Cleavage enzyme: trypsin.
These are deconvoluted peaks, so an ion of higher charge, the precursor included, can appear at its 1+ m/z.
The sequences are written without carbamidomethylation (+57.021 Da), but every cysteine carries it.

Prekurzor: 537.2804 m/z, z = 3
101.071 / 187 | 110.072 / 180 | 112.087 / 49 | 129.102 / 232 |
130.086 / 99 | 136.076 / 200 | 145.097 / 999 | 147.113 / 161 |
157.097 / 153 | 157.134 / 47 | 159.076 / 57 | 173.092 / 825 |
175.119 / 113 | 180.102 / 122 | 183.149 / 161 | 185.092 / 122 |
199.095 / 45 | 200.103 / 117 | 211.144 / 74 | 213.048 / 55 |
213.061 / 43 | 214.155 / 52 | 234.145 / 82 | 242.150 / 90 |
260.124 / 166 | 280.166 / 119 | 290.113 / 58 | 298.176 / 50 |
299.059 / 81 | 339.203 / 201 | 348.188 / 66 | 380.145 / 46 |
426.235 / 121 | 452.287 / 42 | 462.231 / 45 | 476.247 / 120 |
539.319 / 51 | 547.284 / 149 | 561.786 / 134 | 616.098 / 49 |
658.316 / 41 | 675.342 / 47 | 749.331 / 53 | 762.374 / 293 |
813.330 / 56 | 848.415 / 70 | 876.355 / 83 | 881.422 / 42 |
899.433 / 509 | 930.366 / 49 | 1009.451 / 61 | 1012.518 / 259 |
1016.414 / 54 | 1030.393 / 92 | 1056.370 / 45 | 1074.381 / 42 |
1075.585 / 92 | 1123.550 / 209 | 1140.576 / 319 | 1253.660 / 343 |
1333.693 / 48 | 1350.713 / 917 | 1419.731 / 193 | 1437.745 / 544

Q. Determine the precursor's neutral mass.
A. 1608.819 Da, which is the difference m/z − 1.00728 multiplied by 3.

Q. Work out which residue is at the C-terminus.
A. It is lysine (K).

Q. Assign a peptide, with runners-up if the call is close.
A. TASPIQIHSQAGANSK
Chance of being right: 0.99

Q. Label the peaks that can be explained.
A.
- a2, 145.097
- y13, 1350.713
- b2, 173.092
- y14, 1437.745
- y9, 899.433
- y12, 1253.660
- y11, 1140.576
- y8, 762.374
- y10, 1012.518
- y1-H2O, 129.102
- y11-NH3, 1123.550
- int(PIQ), 339.203
- y14-H2O, 1419.731
- imm. Q, 101.071
- imm. H, 110.072
- b3, 260.124
- y1, 147.113
- int(PI-CO), 183.149
- int(SP-CO), 157.097
- y6, 547.284
- y11-H2O²⁺, 561.786
- int(SP), 185.092
- int(SPIQ), 426.235
- y5, 476.247
- int(SPI-H2O), 280.166
- int(QA), 200.103
- y1-NH3, 130.086
- int(IQ), 242.150
- y2, 234.145
- int(PI), 211.144
- y3, 348.188
- int(AS), 159.076
- int(IQ-CO), 214.155
- int(SPI), 298.176
- y13-NH3, 1333.693
- y7, 675.342
- int(PIQI), 452.287
- y9-H2O, 881.422
- y7-NH3, 658.316

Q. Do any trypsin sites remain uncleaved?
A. No site was missed.

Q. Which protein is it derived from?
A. Uncharacterized protein LOC104218945 (LOC104218945, A0A1U7VZQ7, Nicotiana sylvestris), residues 1513 to 1528; the same sequence is also encoded elsewhere (other genes: 1).

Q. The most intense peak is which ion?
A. Peak m/z 145.097 -> a2: the first 2 residues (TA), charge 1+, minus CO.

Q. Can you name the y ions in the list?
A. y1, y2, y3, y5, y6, y7, y8, y9, y10, y11, y12, y13 and y14.